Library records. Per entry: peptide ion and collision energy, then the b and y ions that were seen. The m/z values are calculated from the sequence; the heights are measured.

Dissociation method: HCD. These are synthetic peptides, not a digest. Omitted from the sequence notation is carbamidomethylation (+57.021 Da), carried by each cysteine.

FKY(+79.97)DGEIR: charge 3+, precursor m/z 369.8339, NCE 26
144.605, Intensität 10 <y2++>
175.119, Intensität 380 <y1>
260.104, Intensität 20 <b3++>
276.171, Intensität 90 <b2>
288.203, Intensität 1000 <y2>
317.617, Intensität 190 <b4++>
346.128, Intensität 40 <b5++>
410.649, Intensität 40 <b6++>
417.246, Intensität 200 <y3>
474.267, Intensität 430 <y4>
480.713, Intensität 660 <y7++>
519.200, Intensität 220 <b3>
589.294, Intensität 90 <y5>
634.227, Intensität 60 <b4>
691.249, Intensität 60 <b5>
820.291, Intensität 30 <b6>
832.324, Intensität 80 <y6>

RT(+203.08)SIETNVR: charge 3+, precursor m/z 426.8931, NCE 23
175.119, Intensität 260 <y1>
245.143, Intensität 20 <y4++>
274.187, Intensität 50 <y2>
388.230, Intensität 130 <y3>
489.278, Intensität 680 <y4>
548.267, Intensität 80 <b3>
618.321, Intensität 1000 <y5>
661.352, Intensität 80 <b4>
790.394, Intensität 30 <b5>

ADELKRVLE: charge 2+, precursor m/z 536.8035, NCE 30
148.060, Intensität 170 <y1>
187.071, Intensität 740 <b2>
261.145, Intensität 240 <y2>
316.114, Intensität 640 <b3>
379.250, Intensität 360 <y6++>
406.735, Intensität 130 <b7++>
429.198, Intensität 100 <b4>
443.771, Intensität 1000 <y7++>
463.277, Intensität 700 <b8++>
501.285, Intensität 840 <y8++>
516.314, Intensität 430 <y4>
644.409, Intensität 680 <y5>
713.394, Intensität 160 <b6>
757.493, Intensität 540 <y6>
812.462, Intensität 100 <b7>
886.536, Intensität 210 <y7>
925.547, Intensität 120 <b8>

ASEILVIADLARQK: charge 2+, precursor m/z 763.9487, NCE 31
147.113, Intensität 40 <y1>
159.076, Intensität 60 <b2>
275.171, Intensität 30 <y2>
288.119, Intensität 440 <b3>
401.203, Intensität 550 <b4>
431.272, Intensität 70 <y3>
457.775, Intensität 40 <y8++>
502.310, Intensität 90 <y4>
507.309, Intensität 90 <y9++>
514.287, Intensität 400 <b5>
563.851, Intensität 170 <y10++>
613.356, Intensität 340 <b6>
615.394, Intensität 220 <y5>
620.393, Intensität 150 <y11++>
684.914, Intensität 100 <y12++>
726.440, Intensität 70 <b7>
728.430, Intensität 50 <y13++>
730.421, Intensität 320 <y6>
801.458, Intensität 650 <y7>
912.504, Intensität 50 <b9>
914.542, Intensität 1000 <y8>
1013.610, Intensität 710 <y9>
1126.694, Intensität 450 <y10>
1239.778, Intensität 50 <y11>
1252.726, Intensität 40 <b12>

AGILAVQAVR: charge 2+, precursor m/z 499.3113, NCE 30
129.066, Intensität 20 <b2>
175.119, Intensität 70 <y1>
242.150, Intensität 440 <b3>
274.187, Intensität 40 <y2>
286.679, Intensität 30 <y5++>
345.224, Intensität 90 <y3>
355.234, Intensität 100 <b4>
378.740, Intensität 60 <y7++>
426.271, Intensität 80 <b5>
435.282, Intensität 10 <y8++>
473.283, Intensität 260 <y4>
525.340, Intensität 20 <b6>
572.352, Intensität 530 <y5>
643.389, Intensität 1000 <y6>
756.473, Intensität 590 <y7>
869.557, Intensität 10 <y8>
926.578, Intensität 10 <y9>

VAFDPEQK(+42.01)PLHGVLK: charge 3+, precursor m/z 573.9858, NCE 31
147.113, Intensität 50 <y1>
171.113, Intensität 200 <b2>
260.197, Intensität 60 <y2>
382.245, Intensität 20 <y7++>
416.287, Intensität 70 <y4>
433.208, Intensität 30 <b4>
531.327, Intensität 50 <y9++>
553.346, Intensität 60 <y5>
595.848, Intensität 40 <y10++>
644.375, Intensität 1000 <y11++>
666.430, Intensität 20 <y6>
701.888, Intensität 130 <y12++>
763.482, Intensität 370 <y7>
775.422, Intensität 100 <y13++>
787.362, Intensität 30 <b7>
810.941, Intensität 60 <y14++>
933.588, Intensität 100 <y8>
1061.647, Intensität 50 <y9>
1190.689, Intensität 40 <y10>
1287.742, Intensität 50 <y11>

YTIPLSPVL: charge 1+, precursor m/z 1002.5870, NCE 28
231.170, Intensität 30 <y2>
265.118, Intensität 30 <b2>
328.223, Intensität 490 <y3>
378.202, Intensität 20 <b3>
415.255, Intensität 300 <y4>
475.255, Intensität 60 <b4>
588.339, Intensität 30 <b5>
625.392, Intensität 1000 <y6>
675.371, Intensität 120 <b6>
738.476, Intensität 110 <y7>
871.492, Intensität 30 <b8>

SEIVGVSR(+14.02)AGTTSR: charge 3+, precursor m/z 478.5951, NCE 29
175.119, Intensität 20 <y1>
217.082, Intensität 340 <b2>
330.166, Intensität 120 <b3>
425.230, Intensität 60 <y8++>
474.765, Intensität 70 <y9++>
503.275, Intensität 910 <y10++>
552.810, Intensität 1000 <y11++>
592.305, Intensität 30 <y6>
609.352, Intensität 770 <y12++>
673.873, Intensität 30 <y13++>

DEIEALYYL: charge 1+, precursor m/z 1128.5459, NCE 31
245.077, Intensität 500 <b2>
295.165, Intensität 140 <y2>
358.161, Intensität 440 <b3>
458.229, Intensität 20 <y3>
487.203, Intensität 470 <b4>
558.241, Intensität 1000 <b5>
671.325, Intensität 320 <b6>
834.388, Intensität 70 <b7>

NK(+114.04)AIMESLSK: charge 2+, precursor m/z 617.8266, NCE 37
147.113, Intensität 350 <y1>
234.145, Intensität 600 <y2>
347.229, Intensität 190 <y3>
357.188, Intensität 390 <b2>
428.225, Intensität 250 <b3>
434.261, Intensität 460 <y4>
541.309, Intensität 70 <b4>
560.805, Intensität 40 <y9++>
563.304, Intensität 260 <y5>
694.344, Intensität 540 <y6>
807.428, Intensität 610 <y7>
878.465, Intensität 1000 <y8>